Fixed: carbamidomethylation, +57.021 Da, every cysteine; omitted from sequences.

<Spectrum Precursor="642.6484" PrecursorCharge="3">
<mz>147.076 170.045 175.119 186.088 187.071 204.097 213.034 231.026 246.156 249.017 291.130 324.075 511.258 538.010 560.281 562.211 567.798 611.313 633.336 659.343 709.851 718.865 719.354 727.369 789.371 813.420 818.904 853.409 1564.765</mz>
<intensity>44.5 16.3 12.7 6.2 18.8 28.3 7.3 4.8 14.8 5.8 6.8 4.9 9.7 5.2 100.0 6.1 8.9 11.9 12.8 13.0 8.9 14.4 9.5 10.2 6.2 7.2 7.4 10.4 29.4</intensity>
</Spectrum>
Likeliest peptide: RLLEGEDAHLSSQQASGQ (secure)
Modified residues: none
Precursor error: -0.3 ppm
Share of listed intensity explained: 46%
Bonds covered: 9 of 17
Taxon: Homo sapiens
Measured neutral mass: 1924.923 Da
Order taken from the database: R1-D7, A8-H9, S12-Q13
Peak annotations: 147.076 = y1 | 1564.765 = b14 | 204.097 = y2 | 187.071 = y2-NH3 | 718.865 = b13^2 | 611.313 = b11^2 | 853.409 = b16-NH3^2 | 511.258 = b9^2 | 567.798 = b10^2 | 709.851 = b13-H2O^2 | 813.420 = b7 | 291.130 = y3 | 186.088 = y2-H2O

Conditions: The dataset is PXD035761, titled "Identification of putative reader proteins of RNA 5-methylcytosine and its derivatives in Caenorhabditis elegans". The sample was prepared from Caenorhabditis elegans. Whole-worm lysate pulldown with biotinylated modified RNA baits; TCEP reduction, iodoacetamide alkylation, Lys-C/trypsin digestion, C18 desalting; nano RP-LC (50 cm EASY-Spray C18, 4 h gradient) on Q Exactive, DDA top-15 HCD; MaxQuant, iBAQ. Recorded for this sample: material: whole worm lysate, RNA bait pulldown; time: gravid adult; medium: NGM plates with E. coli HB101. Proteins were digested with trypsin. Acquisition was done on Q Exactive. Fragment m/z values are singly charged equivalents where a charge could be assigned, and as recorded otherwise.